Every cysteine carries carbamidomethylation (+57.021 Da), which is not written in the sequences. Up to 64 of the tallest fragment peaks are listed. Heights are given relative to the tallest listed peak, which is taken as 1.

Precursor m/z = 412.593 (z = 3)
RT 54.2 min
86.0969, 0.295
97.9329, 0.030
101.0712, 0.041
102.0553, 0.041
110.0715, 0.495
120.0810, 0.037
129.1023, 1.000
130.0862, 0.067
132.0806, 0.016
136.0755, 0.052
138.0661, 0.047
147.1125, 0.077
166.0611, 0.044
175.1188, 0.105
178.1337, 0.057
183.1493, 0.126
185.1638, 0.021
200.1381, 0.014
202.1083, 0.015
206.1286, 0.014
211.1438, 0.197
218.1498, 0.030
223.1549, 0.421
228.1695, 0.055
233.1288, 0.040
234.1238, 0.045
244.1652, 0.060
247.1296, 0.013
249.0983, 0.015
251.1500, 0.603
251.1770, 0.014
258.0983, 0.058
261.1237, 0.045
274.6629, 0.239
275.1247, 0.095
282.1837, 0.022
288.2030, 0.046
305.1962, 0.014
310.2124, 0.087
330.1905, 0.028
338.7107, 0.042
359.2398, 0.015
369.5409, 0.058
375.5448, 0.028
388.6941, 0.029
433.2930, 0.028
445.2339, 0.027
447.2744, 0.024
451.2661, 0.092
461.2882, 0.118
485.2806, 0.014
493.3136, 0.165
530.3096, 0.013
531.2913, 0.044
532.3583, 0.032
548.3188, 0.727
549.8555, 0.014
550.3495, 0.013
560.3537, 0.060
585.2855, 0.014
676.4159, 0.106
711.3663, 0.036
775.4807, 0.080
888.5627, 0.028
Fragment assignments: 175.12 y1; 288.20 y2; 451.27 y3; 548.32 y4; 274.66 y4^2+; 676.42 y5; 338.71 y5^2+; 775.48 y6; 888.56 y7; 493.31 y8^2+; 549.86 y9^2+; 251.15 b2; 461.29 b4; 560.35 b5; 530.31 y4-H2O; 531.29 y4-NH3; 330.19 b3-H2O; 223.15 a2; 433.29 a4; 532.36 a5; 183.15 int LP-CO; 211.14 int LP; 228.17 int VK; 233.13 int PY-CO; 261.12 int PY; 310.21 int PLV; 86.10 L/I immonium; 110.07 H immonium; 136.08 Y immonium
Hits:
  HLPLVKPYLR (high, 99%)
Modified residues: none
Formula: C60H98N16O12
Theoretical neutral mass: 1234.7550 Da
Bond coverage: 9 of 9
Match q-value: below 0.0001
Source protein: Clathrin heavy chain (NEMVEDRAFT_v1g163153, A7RVC0)
Organism: Nematostella vectensis
Stretches of unproven order: none

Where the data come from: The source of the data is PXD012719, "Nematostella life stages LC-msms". Organism(s): Nematostella vectensis. Proteolysis was carried out with trypsin. The mass spectrometer used was Q Exactive, with HCD as the fragmentation method.